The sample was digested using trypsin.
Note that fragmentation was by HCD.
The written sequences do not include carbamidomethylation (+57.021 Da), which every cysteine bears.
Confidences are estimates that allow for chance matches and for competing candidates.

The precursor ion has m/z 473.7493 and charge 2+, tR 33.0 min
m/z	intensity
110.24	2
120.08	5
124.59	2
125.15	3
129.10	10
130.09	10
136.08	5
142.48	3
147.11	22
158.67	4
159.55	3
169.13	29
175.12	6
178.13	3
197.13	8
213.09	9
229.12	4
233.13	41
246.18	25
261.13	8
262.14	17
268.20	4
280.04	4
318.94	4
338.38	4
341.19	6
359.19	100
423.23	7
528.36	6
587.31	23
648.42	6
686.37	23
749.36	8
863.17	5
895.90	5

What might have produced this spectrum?
M(ox)LVIDPDK
Match probability: 99%
Alternative assignments: n/a

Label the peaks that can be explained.
147.11 = y1, 262.14 = y2, 359.19 = y3, 587.31 = y5, 686.37 = y6, 261.13 = b2, 129.10 = y1-H2O, 130.09 = y1-NH3, 341.19 = y3-H2O, 197.13 = b2-CH4SO, 233.13 = a2, 213.09 = internal DP, 229.12 = internal ID